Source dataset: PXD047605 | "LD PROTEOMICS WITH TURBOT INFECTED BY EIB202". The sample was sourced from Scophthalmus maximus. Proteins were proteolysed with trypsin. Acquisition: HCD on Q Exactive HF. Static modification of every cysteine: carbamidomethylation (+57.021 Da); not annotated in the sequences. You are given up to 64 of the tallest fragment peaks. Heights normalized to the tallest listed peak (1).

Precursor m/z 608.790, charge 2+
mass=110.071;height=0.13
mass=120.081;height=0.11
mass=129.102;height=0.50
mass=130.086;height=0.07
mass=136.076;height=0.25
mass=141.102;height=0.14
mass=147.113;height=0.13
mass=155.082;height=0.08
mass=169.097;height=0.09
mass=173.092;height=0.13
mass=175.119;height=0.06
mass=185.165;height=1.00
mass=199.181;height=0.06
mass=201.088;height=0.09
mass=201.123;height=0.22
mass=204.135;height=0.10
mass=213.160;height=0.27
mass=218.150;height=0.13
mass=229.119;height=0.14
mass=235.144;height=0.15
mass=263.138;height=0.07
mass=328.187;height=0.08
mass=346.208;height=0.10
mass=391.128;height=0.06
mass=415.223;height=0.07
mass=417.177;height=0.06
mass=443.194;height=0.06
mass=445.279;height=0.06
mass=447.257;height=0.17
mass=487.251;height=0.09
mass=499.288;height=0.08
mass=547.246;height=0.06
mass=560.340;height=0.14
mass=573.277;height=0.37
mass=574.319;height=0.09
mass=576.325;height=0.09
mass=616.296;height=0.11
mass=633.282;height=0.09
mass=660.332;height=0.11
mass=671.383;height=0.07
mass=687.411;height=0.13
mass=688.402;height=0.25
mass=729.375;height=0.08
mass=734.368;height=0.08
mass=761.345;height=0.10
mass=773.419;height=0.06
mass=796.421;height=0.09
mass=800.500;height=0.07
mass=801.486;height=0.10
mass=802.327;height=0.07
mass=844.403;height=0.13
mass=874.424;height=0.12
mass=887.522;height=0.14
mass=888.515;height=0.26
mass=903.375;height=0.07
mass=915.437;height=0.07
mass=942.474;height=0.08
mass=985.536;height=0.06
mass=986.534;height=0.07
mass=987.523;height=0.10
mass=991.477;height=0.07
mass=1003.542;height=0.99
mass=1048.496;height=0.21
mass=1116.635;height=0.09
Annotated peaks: 147.11 (y1 +K), 218.15 (y2 +A), 487.25 (y5 +GPD), 616.30 (y6 +E), 729.38 (y7 +I), 844.40 (y8 +D), 991.48 (y9 +F), 1048.50 (y10 +G), 573.28 (y11^2 +P), 169.10 (b2 +AP), 129.10 (y1-H2O), 130.09 (y1-NH3), 201.12 (y2-NH3), 141.10 (a2), 417.18 (internal PGFD), 120.08 (imm(F))
Proposed peptide: APGFDIEGPDAK (strong, 90%)
Chemical formula: C54H81N13O19
Calculated mass: 1215.5772 Da
Share of listed intensity explained: 27%
Bond coverage: 9 of 11
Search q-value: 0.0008
Measured neutral mass: 1215.565 Da
Order not shown by the fragments: G8-D10